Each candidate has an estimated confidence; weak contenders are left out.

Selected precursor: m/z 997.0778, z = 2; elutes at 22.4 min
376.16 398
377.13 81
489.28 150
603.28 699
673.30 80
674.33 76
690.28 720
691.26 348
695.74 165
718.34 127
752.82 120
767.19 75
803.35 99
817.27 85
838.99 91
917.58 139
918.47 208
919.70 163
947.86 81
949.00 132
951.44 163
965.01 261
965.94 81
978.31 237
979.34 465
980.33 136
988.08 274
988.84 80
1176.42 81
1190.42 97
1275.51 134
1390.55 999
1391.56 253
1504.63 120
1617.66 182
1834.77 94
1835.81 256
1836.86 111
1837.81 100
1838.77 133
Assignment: [TMT6plex]-SK[TMT6plex]ENC[Carbamidomethyl]VVDNIK[TMT6plex] (near certain, 99%)
Mods: a TMT 6/10/11-plex tag on the N-terminus, a TMT 6/10/11-plex tag on K2, carbamidomethylation on C5 and a TMT 6/10/11-plex tag on K11; Elemental formula: C77[13C]12H152N19[15N]3O26S; Error: +6.4 ppm; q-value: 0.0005; From protein: DNA-directed RNA polymerase I subunit RPA2 (POLR1B, Q9H9Y6); Measured neutral mass: 1992.141 Da; Stretches of unproven order: C5-V6
Identified fragments: y1 (376.16), y1 isotope (377.13), y2 (489.28), y3 (603.28), b2 (674.33), b8^2+ (695.74), y4 (718.34), b9^2+ (752.82), b3 (803.35), y5 (817.27), y10^2+ (838.99), b4 (917.58), p-H2O^2+ (988.08), b6 (1176.42), y8 (1190.42), b7 (1275.51), b8 (1390.55), b8 isotope (1391.56), b9 (1504.63), b10 (1617.66)

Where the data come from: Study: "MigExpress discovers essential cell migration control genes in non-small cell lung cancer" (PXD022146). Sample organism: Homo sapiens. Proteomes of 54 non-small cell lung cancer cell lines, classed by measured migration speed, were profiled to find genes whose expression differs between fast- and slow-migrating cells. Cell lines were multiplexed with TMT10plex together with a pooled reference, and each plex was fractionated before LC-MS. The sample: material: cultured cells (cell lysate); medium: RPMI with 10% FBS. The protein sample was treated with trypsin for digestion. Acquisition details: instrument Orbitrap Fusion Lumos, fragmentation CID. Fragment masses are of low resolution, good to about 0.5 m/z.